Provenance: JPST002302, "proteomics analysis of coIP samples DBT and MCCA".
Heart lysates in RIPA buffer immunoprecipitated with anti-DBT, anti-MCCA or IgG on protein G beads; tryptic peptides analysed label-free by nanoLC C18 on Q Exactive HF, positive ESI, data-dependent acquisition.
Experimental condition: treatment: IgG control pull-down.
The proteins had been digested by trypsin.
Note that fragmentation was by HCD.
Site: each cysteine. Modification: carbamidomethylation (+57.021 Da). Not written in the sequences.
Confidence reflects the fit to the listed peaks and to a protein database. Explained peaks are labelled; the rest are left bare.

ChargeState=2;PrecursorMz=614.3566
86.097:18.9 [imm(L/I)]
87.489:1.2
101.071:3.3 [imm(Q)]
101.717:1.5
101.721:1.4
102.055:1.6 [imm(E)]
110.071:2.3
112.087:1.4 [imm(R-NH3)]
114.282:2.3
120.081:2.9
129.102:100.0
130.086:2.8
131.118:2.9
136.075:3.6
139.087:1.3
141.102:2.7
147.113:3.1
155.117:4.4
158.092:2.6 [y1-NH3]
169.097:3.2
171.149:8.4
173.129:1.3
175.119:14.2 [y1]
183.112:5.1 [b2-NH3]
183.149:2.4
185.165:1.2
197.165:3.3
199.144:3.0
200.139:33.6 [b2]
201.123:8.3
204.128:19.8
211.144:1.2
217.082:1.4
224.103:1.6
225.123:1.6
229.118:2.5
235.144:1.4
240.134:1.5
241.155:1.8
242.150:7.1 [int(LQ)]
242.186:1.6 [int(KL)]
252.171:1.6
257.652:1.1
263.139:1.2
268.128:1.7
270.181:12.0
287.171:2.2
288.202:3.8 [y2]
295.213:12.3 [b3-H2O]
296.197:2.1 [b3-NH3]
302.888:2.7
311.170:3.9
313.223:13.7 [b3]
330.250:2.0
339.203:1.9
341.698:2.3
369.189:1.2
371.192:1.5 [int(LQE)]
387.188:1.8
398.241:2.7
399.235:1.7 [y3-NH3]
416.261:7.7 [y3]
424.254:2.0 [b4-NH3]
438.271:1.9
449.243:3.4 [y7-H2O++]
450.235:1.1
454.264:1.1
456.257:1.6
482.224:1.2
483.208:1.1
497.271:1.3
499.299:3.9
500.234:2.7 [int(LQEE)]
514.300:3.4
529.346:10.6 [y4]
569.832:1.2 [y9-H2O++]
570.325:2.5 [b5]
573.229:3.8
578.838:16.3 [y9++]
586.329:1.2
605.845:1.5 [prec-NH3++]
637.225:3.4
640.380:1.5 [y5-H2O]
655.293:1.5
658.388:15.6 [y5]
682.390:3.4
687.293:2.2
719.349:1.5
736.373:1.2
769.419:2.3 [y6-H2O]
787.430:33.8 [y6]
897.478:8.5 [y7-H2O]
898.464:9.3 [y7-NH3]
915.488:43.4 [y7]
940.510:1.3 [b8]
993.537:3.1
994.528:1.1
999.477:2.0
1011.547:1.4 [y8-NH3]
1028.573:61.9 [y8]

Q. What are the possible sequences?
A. AKLQEEIQLR 0.99

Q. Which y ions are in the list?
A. y1, y2, y3, y4, y5, y6, y7, y8 and y9.

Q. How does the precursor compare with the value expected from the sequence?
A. m/z calculated: 614.3564. Resulting error: +0.3 ppm.

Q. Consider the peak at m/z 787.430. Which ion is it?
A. At m/z 787.430 the ion is y6, which denotes the last 6 residues (EEIQLR), charge 1+.

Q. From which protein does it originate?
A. Desmin (Des, P31001), residues 191 to 200.